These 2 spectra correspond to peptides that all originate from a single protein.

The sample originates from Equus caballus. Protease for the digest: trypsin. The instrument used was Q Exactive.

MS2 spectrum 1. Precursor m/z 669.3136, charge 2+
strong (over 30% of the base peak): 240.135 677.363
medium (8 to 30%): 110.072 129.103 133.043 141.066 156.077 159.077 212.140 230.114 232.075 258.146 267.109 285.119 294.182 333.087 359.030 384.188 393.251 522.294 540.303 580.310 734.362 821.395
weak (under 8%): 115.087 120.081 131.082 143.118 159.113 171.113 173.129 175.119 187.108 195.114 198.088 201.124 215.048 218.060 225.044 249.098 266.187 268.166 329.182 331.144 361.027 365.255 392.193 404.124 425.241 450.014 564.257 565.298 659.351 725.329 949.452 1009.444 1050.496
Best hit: GTVAC[Carbamidomethyl]GDPPVVEH (99%)
Ions assigned:
110.072,Imm-H
131.082,a2
133.043,Imm-C(cam)
141.066,b2-18
143.118,int(VA-28)
156.077,y1
159.077,b2
171.113,int(VA)
173.129,int(TV-28)
195.114,int(PP)
201.124,int(TV)
218.060,int(C[Carbamidomethyl]G)
232.075,int(AC[Carbamidomethyl])
240.135,b3-18
258.146,b3
267.109,y2-18
285.119,y2
294.182,int(PPV)
329.182,b4
331.144,int(VAC[Carbamidomethyl])
333.087,int(C[Carbamidomethyl]GD)
384.188,y3
393.251,int(PPVV)
404.124,int(AC[Carbamidomethyl]GD)
425.241,int(PVVE)
522.294,int(PPVVE)
580.310,y5
659.351,y6-18
677.363,y6
1009.444,y9

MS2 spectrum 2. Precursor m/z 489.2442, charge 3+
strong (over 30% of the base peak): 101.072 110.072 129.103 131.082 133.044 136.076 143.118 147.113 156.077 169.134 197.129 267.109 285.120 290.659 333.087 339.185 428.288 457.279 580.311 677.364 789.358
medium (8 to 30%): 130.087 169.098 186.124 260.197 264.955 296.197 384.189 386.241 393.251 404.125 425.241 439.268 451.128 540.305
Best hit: KGTVAC[Carbamidomethyl]GDPPVVEH (99%)
Ions assigned:
110.072,Imm-H
133.044,Imm-C(cam)
156.077,y1
169.098,b2-17
169.134,int(PV-28)
186.124,b2
197.129,int(PV)
267.109,y2-18
285.120,y2
290.659,y5(2+)
296.197,int(PVV)
333.087,int(C[Carbamidomethyl]GD)
339.185,y6(2+)
384.189,y3
386.241,b4
393.251,int(PPVV)
404.125,int(AC[Carbamidomethyl]GD)
425.241,int(PVVE)
439.268,b5-18
457.279,b5
580.311,y5
677.364,y6
789.358,b8

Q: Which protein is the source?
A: Aggrecan core protein (ACAN, F7C3C6).